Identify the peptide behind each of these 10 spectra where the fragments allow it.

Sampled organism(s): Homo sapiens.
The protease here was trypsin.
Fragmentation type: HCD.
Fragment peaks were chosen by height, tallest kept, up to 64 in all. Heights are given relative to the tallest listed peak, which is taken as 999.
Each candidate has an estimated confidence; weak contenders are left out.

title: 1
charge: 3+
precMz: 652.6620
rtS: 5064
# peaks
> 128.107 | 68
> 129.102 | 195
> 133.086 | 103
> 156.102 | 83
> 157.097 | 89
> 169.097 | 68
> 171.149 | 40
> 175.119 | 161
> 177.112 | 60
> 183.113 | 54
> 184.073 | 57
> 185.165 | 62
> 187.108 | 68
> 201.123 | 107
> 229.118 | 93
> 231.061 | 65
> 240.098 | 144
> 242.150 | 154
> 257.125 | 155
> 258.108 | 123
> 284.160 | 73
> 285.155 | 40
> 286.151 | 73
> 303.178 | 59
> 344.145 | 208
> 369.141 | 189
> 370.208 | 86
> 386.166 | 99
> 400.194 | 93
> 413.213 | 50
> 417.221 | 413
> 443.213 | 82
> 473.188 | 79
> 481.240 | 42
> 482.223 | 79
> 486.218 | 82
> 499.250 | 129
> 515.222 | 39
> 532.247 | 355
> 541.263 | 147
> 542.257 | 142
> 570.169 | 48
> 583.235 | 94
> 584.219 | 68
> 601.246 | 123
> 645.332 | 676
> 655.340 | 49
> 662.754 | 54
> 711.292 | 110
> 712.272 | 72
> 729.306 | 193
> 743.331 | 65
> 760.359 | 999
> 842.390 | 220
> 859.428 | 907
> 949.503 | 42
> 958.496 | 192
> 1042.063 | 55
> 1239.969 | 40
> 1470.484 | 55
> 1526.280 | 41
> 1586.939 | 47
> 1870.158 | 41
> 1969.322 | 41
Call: (carb)-LQQELDDLVVDLDNQR, very strong, 99%
Backbone bonds with an ion: 13 of 15
Peak identities: 129.102 (a1), 157.097 (b1), 175.119 (y1), 201.123 (int(LD-CO)), 229.118 (int(LD)), 231.061 (int(DD)), 240.098 (int(QE-H2O)), 257.125 (int(QQ)), 258.108 (int(QE)), 285.155 (b2), 286.151 (y2-NH3), 303.178 (y2), 344.145 (int(LDD)), 386.166 (int(QQE)), 400.194 (y3-NH3), 413.213 (b3), 417.221 (y3), 443.213 (int(DDLV)), 473.188 (int(ELDD)), 486.218 (int(QELD)), 499.250 (int(QQEL)), 515.222 (y4-NH3), 532.247 (y4), 542.257 (b4), 645.332 (y5), 655.340 (b5), 743.331 (y6-NH3), 760.359 (y6), 859.428 (y7), 958.496 (y8)

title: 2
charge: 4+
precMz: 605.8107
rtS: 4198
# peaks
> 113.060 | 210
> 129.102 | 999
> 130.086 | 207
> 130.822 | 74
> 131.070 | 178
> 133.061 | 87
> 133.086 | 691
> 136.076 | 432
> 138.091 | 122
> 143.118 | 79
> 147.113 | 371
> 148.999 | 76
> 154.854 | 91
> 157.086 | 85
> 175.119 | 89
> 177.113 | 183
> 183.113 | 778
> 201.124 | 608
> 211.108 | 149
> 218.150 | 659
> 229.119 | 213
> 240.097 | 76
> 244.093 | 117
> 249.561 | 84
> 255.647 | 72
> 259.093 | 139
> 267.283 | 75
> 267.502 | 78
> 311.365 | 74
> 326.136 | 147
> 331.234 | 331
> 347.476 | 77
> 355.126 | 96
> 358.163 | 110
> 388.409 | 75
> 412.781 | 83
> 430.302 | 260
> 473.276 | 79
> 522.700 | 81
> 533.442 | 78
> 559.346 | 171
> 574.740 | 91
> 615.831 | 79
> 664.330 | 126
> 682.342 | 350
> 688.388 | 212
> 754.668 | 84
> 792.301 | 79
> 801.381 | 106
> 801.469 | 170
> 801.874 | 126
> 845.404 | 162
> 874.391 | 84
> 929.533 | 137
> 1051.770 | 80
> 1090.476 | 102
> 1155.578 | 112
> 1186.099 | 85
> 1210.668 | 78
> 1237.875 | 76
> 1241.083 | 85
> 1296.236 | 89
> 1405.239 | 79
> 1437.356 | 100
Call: EVDLKDYEDQQKQLEQ(deam)VIAK, strong, 90%
Backbone bonds with an ion: 9 of 19
Peak identities: 129.102 (y1-H2O), 130.086 (y1-NH3), 136.076 (imm. Y), 147.113 (y1), 201.124 (a2), 211.108 (b2-H2O), 218.150 (y2), 229.119 (b2), 244.093 (int(DQ)), 259.093 (int(EQ(deam))), 326.136 (b3-H2O), 331.234 (y3), 358.163 (int(EQ(deam)V)), 430.302 (y4), 559.346 (y5), 682.342 (b6-H2O), 688.388 (y6), 801.381 (b13-H2O++), 801.469 (y7), 801.874 (b13-NH3++), 845.404 (b7-H2O), 929.533 (y8)

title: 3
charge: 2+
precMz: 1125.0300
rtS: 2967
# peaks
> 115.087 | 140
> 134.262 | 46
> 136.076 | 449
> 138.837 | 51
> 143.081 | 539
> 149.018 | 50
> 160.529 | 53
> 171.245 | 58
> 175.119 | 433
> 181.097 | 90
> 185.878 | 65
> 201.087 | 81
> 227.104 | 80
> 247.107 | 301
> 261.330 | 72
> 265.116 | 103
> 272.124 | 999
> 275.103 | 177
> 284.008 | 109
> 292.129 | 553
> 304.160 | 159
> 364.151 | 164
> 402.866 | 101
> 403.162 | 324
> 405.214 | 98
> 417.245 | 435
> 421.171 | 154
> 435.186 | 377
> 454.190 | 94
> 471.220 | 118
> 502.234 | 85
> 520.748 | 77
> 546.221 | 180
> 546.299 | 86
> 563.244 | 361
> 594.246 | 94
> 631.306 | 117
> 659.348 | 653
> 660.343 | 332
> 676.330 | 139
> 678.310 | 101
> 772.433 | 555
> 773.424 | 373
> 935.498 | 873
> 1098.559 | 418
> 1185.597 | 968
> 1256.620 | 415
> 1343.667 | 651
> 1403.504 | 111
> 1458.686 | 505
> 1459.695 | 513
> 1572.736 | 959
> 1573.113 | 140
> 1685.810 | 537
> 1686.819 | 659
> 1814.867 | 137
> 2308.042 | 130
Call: AAEYQLNDSASYYLNQLER with an M+1 precursor, strong, 90%
Backbone bonds with an ion: 16 of 18
Peak identities: 115.087 (a2), 136.076 (imm. Y), 143.081 (b2), 175.119 (y1), 201.087 (int(AE)), 272.124 (b3), 292.129 (int(YQ)), 304.160 (y2), 364.151 (int(AEY)), 403.162 (int(EYQ-H2O)), 405.214 (int(YQL)), 417.245 (y3), 421.171 (int(EYQ)), 435.186 (b4), 471.220 (int(QLND)), 546.221 (b5-NH3), 563.244 (b5), 659.348 (y5), 676.330 (b6), 772.433 (y6), 935.498 (y7), 1098.559 (y8), 1185.597 (y9), 1256.620 (y10), 1343.667 (y11), 1458.686 (y12), 1459.695 (y12 iso1), 1572.736 (y13), 1685.810 (y14), 1686.819 (y14 iso1)

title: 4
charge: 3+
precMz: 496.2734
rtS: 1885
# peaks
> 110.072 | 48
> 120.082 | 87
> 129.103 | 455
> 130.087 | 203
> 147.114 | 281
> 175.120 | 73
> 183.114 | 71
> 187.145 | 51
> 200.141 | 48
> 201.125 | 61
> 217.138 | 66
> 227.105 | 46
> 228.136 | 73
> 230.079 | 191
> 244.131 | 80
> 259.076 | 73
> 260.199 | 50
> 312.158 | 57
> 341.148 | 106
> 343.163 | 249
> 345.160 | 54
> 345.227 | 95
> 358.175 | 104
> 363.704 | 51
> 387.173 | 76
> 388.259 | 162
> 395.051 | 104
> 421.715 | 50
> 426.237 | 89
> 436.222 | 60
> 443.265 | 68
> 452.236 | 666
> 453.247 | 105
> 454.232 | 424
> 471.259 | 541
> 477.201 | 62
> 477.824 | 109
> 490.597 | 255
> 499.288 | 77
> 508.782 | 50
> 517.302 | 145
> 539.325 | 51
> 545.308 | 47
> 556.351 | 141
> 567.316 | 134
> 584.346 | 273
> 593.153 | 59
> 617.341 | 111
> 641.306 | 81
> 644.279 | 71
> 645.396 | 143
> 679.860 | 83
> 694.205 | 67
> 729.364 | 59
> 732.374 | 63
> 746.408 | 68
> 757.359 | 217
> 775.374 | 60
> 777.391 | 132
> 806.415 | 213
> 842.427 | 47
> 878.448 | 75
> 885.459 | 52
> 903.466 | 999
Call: KDNLIPC(cam)KEAGLK with an M+1 precursor, strong, 90%
Backbone bonds with an ion: 9 of 12
Peak identities: 129.103 (y1-H2O), 130.087 (y1-NH3), 147.114 (y1), 227.105 (b2-NH3), 244.131 (b2), 260.199 (y2), 341.148 (b3-NH3), 343.163 (int(DNL)), 358.175 (b3), 388.259 (y4), 443.265 (a4), 453.247 (b4-H2O), 454.232 (b4-NH3), 471.259 (b4), 499.288 (y5-H2O), 517.302 (y5), 556.351 (a5), 567.316 (b5-NH3), 584.346 (b5), 645.396 (y6), 885.459 (y8-NH3)

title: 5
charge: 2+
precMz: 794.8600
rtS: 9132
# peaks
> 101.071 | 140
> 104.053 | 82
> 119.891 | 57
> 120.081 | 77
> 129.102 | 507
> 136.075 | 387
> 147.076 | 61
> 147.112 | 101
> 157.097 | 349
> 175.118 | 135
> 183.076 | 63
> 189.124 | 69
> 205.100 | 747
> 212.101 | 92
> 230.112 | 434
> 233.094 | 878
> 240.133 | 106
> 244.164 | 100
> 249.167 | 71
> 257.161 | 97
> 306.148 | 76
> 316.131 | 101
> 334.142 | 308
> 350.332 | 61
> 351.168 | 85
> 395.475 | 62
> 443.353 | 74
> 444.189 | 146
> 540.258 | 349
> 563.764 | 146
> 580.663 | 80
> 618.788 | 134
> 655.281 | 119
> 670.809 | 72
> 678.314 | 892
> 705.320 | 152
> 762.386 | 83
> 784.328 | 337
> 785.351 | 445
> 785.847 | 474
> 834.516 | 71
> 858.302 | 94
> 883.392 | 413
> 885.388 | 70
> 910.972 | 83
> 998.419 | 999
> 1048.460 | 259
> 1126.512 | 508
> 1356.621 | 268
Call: TMTQKDVEDMFSR with an M+1 precursor, strong, 90%
Backbone bonds with an ion: 9 of 12
Peak identities: 101.071 (imm. Q), 104.053 (imm. M), 120.081 (imm. F), 175.118 (y1), 205.100 (a2), 212.101 (int(TQ-H2O)), 230.112 (int(TQ)), 233.094 (b2), 257.161 (int(QK)), 306.148 (a3), 316.131 (b3-H2O), 334.142 (b3), 444.189 (b4-H2O), 540.258 (y4), 563.764 (y9++), 618.788 (y10-H2O++), 655.281 (y5), 678.314 (y11++), 705.320 (b6), 784.328 (y6), 785.351 (parent-H2O++), 785.847 (parent-NH3++), 883.392 (y7), 998.419 (y8), 1048.460 (b9), 1126.512 (y9)

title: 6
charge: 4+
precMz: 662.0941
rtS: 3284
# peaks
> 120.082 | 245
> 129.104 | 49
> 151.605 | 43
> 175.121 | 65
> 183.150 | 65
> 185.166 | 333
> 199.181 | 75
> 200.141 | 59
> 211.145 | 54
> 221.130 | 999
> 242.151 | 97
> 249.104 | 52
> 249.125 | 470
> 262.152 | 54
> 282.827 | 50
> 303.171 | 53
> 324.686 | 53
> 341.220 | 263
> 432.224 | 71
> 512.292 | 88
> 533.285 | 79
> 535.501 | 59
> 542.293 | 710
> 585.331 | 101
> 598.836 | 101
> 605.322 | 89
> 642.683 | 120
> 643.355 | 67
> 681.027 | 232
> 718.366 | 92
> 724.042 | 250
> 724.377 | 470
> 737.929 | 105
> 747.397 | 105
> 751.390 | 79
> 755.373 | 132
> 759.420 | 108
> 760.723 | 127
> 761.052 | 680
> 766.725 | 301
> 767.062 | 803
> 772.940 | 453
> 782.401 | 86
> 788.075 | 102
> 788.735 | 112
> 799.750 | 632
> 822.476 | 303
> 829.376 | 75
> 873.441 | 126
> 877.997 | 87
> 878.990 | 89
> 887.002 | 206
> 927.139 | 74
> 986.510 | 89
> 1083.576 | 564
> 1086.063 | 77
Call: TFVQEDIYDEFVERSVARAKSR, strong, 90%
Backbone bonds with an ion: 8 of 21
Peak identities: 120.082 (imm. F), 175.121 (y1), 221.130 (a2), 249.125 (b2), 262.152 (y2), 512.292 (y13+++), 642.683 (y16+++), 681.027 (y17+++), 724.042 (y18+++), 724.377 (y18+++ iso1), 759.420 (y13-NH3++), 766.725 (y19+++), 767.062 (y19+++ iso1), 799.750 (y20+++)

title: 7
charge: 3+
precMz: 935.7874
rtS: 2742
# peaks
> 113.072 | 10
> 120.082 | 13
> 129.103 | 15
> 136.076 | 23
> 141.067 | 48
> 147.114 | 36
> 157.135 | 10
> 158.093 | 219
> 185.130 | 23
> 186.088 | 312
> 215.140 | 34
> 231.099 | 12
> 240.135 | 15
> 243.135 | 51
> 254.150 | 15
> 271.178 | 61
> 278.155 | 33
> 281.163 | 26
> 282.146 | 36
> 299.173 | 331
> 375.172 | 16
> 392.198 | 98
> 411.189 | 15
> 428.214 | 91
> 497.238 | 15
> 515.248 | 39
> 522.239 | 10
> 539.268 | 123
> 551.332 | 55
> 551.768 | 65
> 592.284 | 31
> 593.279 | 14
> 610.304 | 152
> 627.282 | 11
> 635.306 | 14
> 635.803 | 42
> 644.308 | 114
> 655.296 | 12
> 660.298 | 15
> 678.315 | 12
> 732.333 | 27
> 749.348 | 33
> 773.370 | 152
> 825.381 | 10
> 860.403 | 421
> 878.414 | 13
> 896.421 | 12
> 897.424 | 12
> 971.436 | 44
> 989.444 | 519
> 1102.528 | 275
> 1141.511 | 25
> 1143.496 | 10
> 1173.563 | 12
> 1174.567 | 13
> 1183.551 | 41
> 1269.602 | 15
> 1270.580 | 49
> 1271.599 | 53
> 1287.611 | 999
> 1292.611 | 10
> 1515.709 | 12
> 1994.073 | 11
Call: AEDEKQ(deam)RDKVSSKNSLESYAFNMK, moderate, 75%; alternatively AEDEKQRDKVSSKN(deam)SLESYAFNMK, very weak, 10%; alternatively anything else, very weak, 15%
The site of the modification is ambiguous.
Peak identities under the best match: 120.082 (imm. F), 129.103 (y1-H2O), 136.076 (imm. Y), 147.114 (y1), 215.140 (int(LE-CO)), 243.135 (int(LE)), 278.155 (y2), 375.172 (y3-NH3), 392.198 (y3), 522.239 (y4-NH3), 539.268 (y4), 551.768 (y9++), 592.284 (b10-NH3++), 593.279 (y5-NH3), 610.304 (y5), 635.306 (b11-H2O++), 635.803 (b11-NH3++), 773.370 (y6), 860.403 (y7), 971.436 (y8-H2O), 989.444 (y8), 1102.528 (y9), 1269.602 (b11-H2O)

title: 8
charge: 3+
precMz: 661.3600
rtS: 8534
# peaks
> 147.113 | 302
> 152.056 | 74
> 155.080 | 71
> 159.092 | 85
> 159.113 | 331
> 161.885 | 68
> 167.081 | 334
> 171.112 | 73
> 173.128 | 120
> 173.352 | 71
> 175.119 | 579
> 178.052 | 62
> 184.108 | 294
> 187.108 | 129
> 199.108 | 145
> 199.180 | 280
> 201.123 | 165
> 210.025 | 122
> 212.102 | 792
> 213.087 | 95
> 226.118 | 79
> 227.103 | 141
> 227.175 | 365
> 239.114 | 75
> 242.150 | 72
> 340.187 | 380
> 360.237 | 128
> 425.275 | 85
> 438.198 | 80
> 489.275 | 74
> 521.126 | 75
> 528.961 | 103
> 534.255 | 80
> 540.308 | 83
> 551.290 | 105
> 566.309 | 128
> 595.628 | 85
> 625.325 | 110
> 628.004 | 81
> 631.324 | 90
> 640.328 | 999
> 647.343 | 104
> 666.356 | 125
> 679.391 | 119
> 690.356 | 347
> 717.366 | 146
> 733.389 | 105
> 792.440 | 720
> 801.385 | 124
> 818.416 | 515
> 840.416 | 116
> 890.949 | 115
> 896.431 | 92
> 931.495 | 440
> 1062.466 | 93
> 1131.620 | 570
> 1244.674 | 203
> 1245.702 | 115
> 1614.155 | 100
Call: VSPNPELLSLLQNSEGKR with an M+1 precursor, moderate, 65%; alternatively VSPN(deam)PELLSLLQNSEGKR, very weak, 25%
A deamidated peptide is hard to tell from a heavier isotope of the unmodified one.
Peak identities under the best match: 159.113 (a2), 175.119 (y1), 187.108 (b2), 340.187 (int(PEL)), 360.237 (y3), 438.198 (int(PNPE)), 489.275 (y4), 566.309 (y10++), 628.004 (y17+++), 679.391 (y12++), 690.356 (y6), 792.440 (y14++), 801.385 (y7-NH3), 818.416 (y7), 931.495 (y8), 1131.620 (y10), 1244.674 (y11)

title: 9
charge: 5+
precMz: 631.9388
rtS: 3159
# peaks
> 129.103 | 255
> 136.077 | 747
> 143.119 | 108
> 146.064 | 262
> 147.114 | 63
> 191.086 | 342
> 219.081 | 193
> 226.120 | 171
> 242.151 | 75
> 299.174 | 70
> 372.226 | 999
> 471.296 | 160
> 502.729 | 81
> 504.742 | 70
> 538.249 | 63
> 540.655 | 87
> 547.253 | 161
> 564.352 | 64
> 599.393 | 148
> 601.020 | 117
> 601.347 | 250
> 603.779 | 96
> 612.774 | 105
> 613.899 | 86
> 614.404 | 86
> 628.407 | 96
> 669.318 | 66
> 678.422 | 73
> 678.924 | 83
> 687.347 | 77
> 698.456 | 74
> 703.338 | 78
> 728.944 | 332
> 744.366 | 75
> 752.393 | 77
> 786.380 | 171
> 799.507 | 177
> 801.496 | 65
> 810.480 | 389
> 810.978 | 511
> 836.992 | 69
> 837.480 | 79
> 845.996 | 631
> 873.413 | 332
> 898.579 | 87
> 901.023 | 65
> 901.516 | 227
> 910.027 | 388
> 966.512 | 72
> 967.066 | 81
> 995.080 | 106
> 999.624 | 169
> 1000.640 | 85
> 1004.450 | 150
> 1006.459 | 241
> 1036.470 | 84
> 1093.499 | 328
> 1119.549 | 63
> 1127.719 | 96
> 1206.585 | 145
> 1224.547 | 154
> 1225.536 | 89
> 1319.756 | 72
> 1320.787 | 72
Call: MSGSGRELGEYGLQAYTEVKTVTVKVPQK, very strong, 99%
Backbone bonds with an ion: 19 of 28
Peak identities: 129.103 (y1-H2O), 136.077 (imm. Y), 147.114 (y1), 191.086 (a2), 219.081 (b2), 226.120 (int(PQ)), 242.151 (int(LQ)), 299.174 (int(GLQ)), 372.226 (y3), 471.296 (y4), 502.729 (b10++), 540.655 (y14+++), 599.393 (y5), 612.774 (b12++), 613.899 (y11++), 614.404 (y11++ iso1), 669.318 (b13++), 678.422 (y12++), 678.924 (y12++ iso1), 698.456 (y6), 728.944 (y13++), 786.380 (b22+++), 799.507 (y7), 810.480 (y14++), 810.978 (y14++ iso1), 836.992 (y15-H2O++), 837.480 (y15-NH3++), 845.996 (y15++), 898.579 (y8), 901.023 (y16-H2O++), 901.516 (y16-NH3++), 910.027 (y16++), 995.080 (y18++), 999.624 (y9), 1004.450 (b10), 1006.459 (b19-NH3++), 1127.719 (y10), 1224.547 (b12)

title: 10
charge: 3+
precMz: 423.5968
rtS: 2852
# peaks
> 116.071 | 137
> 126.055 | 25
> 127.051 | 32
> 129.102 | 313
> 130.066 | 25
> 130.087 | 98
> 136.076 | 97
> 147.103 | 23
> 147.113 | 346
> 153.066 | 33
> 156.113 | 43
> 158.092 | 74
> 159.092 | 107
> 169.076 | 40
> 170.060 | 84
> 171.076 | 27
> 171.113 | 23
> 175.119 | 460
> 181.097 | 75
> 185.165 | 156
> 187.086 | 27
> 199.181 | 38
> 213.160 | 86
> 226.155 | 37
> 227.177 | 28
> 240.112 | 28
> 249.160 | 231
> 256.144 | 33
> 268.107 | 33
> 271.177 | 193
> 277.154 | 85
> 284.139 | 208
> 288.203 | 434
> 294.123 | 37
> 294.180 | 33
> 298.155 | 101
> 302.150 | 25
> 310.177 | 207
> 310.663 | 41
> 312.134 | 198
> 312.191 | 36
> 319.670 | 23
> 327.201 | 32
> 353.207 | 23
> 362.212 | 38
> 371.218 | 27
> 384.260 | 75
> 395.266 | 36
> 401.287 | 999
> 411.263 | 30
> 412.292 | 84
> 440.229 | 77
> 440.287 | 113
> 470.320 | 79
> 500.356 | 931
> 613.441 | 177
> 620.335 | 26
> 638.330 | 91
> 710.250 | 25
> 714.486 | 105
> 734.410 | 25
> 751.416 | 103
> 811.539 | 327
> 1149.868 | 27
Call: (ac)-TWKPTLVILR, very strong, 99%
Backbone bonds with an ion: 8 of 9
Peak identities: 116.071 (a1), 158.092 (y1-NH3), 159.092 (imm. W), 175.119 (y1), 185.165 (int(LV-CO)), 199.181 (int(IL-CO)), 213.160 (int(LV)), 226.155 (int(KP)), 227.177 (int(IL)), 271.177 (y2-NH3), 288.203 (y2), 294.180 (int(PTL-H2O)), 302.150 (a2), 312.134 (b2-H2O), 312.191 (int(PTL)), 319.670 (b5-H2O++), 327.201 (int(KPT)), 384.260 (y3-NH3), 401.287 (y3), 411.263 (int(PTLV)), 440.229 (b3-H2O), 440.287 (int(KPTL)), 470.320 (y8++), 500.356 (y4), 613.441 (y5), 638.330 (b5-H2O), 714.486 (y6), 751.416 (b6-H2O), 811.539 (y7)